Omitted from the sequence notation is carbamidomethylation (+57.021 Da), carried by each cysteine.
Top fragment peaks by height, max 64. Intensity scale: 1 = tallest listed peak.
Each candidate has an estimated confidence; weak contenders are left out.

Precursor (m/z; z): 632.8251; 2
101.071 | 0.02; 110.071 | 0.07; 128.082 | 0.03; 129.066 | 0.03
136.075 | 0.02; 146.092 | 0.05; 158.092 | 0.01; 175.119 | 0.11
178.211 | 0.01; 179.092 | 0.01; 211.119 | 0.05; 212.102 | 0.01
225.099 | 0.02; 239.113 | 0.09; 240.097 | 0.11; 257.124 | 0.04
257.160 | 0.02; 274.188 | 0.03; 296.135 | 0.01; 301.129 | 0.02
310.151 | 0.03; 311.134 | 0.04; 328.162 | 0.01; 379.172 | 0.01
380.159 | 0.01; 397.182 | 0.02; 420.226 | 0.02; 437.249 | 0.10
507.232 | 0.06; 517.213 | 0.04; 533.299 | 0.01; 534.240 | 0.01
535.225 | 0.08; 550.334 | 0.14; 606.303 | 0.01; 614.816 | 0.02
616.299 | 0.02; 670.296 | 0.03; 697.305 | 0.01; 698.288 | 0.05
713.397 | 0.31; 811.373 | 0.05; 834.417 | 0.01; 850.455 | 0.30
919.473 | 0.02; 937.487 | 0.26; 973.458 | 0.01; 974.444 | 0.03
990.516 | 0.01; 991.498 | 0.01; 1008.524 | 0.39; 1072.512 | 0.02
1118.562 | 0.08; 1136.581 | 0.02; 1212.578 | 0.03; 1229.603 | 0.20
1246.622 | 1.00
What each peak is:
175.12	y1 +R
274.19	y2 +V
437.25	y3 +Y
550.33	y4 +L
713.40	y5 +Y
850.46	y6 +H
937.49	y7 +S
1008.52	y8 +A
1136.58	y9 +Q
257.12	b2 +QQ
328.16	b3 +A
158.09	y1-NH3
257.16	y2-NH3
420.23	y3-NH3
919.47	y7-H2O
990.52	y8-H2O
991.50	y8-NH3
1118.56	y9-H2O
239.11	b2-H2O
240.10	b2-NH3
310.15	b3-H2O
311.13	b3-NH3
397.18	b4-H2O
534.24	b5-H2O
535.23	b5-NH3
697.31	b6-H2O
698.29	b6-NH3
811.37	b7-NH3
973.46	b8-H2O
974.44	b8-NH3
1072.51	b9-H2O
101.07	a1
225.10	SH internal
296.14	ASH internal
301.13	HY internal
110.07	H immonium
136.08	Y immonium
ID: QQASHYLYVR (confident)
Calculated mass: 1263.6360 Da
Mass error: -0.3 ppm
Share of listed intensity explained: 62%
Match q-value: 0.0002
Measured neutral mass: 1263.636 Da
Residues whose order the peaks leave open: none

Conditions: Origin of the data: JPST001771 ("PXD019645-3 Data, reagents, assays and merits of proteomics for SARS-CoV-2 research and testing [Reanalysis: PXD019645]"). Conditions of this sample: material: cells. Proteins were proteolysed with trypsin. The experiment used Orbitrap Fusion Lumos as its mass spectrometer.